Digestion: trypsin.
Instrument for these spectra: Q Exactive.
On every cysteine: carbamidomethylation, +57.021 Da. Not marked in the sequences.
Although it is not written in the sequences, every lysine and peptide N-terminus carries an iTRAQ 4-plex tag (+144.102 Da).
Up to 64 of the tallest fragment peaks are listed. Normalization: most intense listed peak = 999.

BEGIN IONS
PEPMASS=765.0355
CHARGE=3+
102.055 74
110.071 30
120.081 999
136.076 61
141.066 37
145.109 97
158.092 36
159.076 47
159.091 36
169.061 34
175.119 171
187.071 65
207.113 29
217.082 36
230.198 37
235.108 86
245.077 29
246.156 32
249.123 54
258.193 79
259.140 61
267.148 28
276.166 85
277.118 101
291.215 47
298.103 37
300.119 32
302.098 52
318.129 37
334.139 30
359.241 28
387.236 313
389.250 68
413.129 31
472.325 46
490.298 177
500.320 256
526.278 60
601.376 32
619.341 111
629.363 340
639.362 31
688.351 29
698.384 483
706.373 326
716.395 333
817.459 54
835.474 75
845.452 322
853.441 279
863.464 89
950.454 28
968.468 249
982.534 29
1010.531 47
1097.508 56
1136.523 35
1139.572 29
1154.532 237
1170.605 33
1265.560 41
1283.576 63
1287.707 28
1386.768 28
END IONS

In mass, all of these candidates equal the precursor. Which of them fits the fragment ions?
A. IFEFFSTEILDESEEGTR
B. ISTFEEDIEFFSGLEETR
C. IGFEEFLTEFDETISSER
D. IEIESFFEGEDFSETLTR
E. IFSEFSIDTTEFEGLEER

IEIESFFEGEDFSETLTR, choice D.

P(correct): 99%
Marked peaks:
120.081 → Imm-F
698.384 → b5-H2O+
629.363 → b4+
716.395 → b5+
706.373 → y6+
845.452 → b6-H2O+
387.236 → b2+
853.441 → y7+
500.320 → b3+
968.468 → y8+
1154.532 → y10+
490.298 → y4+
175.119 → y1+
619.341 → y5+
277.118 → internal FE
145.109 → whole tag
863.464 → b6+
235.108 → internal SF
276.166 → y2+
258.193 → b1+
102.055 → Imm-E
389.250 → y3+
187.071 → internal EG
1283.576 → y11+
259.140 → y2-NH3+
1097.508 → y9+
249.123 → internal FE-CO
302.098 → internal GED
1010.531 → b7+
159.076 → internal EG-CO
472.325 → a3+
1265.560 → y11-H2O+
318.129 → internal SET
230.198 → a1+
158.092 → y1-NH3+
217.082 → internal ES
1136.523 → y10-H2O+
169.061 → internal EG-H2O
300.119 → internal SET-H2O
334.139 → internal FEG
982.534 → a7+
207.113 → internal SF-CO
245.077 → internal ED
1139.572 → b8+
950.454 → y8-H2O+
359.241 → a2+